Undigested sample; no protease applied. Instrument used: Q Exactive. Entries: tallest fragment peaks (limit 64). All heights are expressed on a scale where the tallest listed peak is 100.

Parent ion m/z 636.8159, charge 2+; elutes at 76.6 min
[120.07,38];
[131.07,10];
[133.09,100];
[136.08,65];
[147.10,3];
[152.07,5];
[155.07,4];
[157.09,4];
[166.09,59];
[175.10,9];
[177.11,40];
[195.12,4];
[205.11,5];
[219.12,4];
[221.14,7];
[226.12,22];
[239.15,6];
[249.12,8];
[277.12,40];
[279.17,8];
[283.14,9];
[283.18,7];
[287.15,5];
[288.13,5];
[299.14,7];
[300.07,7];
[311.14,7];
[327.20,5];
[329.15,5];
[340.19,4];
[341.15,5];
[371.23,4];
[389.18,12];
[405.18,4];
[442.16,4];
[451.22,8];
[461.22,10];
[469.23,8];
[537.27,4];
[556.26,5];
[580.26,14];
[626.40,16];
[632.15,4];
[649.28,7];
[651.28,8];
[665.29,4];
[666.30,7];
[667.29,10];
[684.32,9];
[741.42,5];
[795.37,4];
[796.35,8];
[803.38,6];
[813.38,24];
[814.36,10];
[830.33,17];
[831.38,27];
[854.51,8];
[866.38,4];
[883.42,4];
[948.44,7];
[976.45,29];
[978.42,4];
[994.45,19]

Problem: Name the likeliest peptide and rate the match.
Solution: QPIEESFYIF (confident)

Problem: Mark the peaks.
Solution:
| m/z | ion |
|---|---|
| 166.09 | y1 |
| 279.17 | y2 |
| 226.12 | b2 |
| 684.32 | b6 |
| 831.38 | b7 |
| 994.45 | b8 |
| 451.22 | b4-17 |
| 580.26 | b5-17 |
| 666.30 | b6-18 |
| 667.29 | b6-17 |
| 813.38 | b7-18 |
| 814.36 | b7-17 |
| 976.45 | b8-18 |
| 340.19 | int PIE |
| 469.23 | int PIEE |
| 556.26 | int PIEES |
| 136.08 | imm(Y) |